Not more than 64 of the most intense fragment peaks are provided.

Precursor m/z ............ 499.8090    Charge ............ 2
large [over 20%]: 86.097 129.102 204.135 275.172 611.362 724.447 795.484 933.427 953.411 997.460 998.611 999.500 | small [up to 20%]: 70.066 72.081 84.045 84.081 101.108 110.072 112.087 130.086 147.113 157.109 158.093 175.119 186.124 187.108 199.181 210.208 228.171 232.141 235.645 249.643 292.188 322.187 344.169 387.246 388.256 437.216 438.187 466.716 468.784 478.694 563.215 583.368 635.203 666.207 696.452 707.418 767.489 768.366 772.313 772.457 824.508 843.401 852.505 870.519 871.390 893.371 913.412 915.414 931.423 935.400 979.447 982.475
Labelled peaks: y1 = 147.11, y2 = 204.14, y3 = 275.17, y4 = 388.26, b4^2 = 249.64, b5 = 611.36, b6 = 724.45, b7 = 795.48, b8 = 852.51, y1-18 = 129.10, y1-17 = 130.09, y2-18 = 186.12, y2-17 = 187.11, b6-17 = 707.42, a5 = 583.37, a6 = 696.45, a7 = 767.49, a8 = 824.51, precursor = 998.61, immonium V = 72.08, immonium Q-17 = 84.05, immonium K-17 = 84.08, immonium L/I = 86.10, immonium K = 101.11, immonium R-17 = 112.09
ID: RVNQIIAGK
Est. probability: 0.99
Modified residues: none | Elemental formula: C43H79N15O12 | Mass error: +0.2 ppm | Explained intensity: 65% | Bond coverage: 5 of 8 | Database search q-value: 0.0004 | Organism: Candidatus Nitrosocaldus | Order not shown by the fragments: R1-Q4

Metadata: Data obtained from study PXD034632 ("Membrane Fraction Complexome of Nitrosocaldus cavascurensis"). organism=Candidatus Nitrosocaldus cavascurensis. Conditions of this sample: material: cell membrane fraction; medium: freshwater medium with 1 mM ammonium chloride and 1 mM pyruvate; setting: bioreactor batch culture at 68 °C, pH 7.0; extract: n-dodecyl-beta-D-maltoside solubilized membrane proteins, blue-native PAGE gel bands. Protease used: trypsin. Recorded on Q Exactive HF. The software merged each recognised isotope cluster into one peak at charge 1.